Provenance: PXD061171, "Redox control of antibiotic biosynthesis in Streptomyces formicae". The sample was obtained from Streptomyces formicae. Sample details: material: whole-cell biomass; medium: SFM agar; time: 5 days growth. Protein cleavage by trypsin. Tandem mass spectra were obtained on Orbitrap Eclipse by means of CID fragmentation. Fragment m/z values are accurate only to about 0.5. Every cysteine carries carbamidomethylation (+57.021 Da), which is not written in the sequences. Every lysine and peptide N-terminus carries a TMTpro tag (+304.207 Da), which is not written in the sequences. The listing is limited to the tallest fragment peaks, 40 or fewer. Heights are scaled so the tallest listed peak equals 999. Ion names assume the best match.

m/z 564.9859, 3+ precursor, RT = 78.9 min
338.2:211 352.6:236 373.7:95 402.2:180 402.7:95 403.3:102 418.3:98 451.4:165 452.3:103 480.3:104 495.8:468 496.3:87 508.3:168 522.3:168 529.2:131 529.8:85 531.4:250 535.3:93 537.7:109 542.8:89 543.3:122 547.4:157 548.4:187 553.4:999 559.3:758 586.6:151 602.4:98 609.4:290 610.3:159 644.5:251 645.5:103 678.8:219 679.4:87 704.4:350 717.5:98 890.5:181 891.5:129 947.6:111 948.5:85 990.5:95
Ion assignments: 338.2 = y2 +YR; 522.3 = y4 +LA; 609.4 = y5 +S; 373.7 = y6(2+) +H; 402.2 = y7(2+) +G; 418.3 = b1 +L; 531.4 = b2 +L; 644.5 = b3 +L; 890.5 = b5 +MD; 947.6 = b6 +G; 542.8 = b7(2+) +H; 586.6 = b8(2+) +S; 559.3 = precursor-18(3+); 645.5 = b3+i; 891.5 = b5+i; 948.5 = b6+i
Likeliest peptide: LLLMDGHSLAYR
Confidence: 99%
Other contenders: none
Modified residues: only the fixed ones; Monoisotopic mass: 1691.9354 Da; Matched intensity: 41%; Protein: DNA polymerase I (polA, A0ABY3WS99); Position in protein: 17-28; Precursor neutral mass: 1691.936 Da; Stretches of unproven order: M4-D5, L9-A10, Y11-R12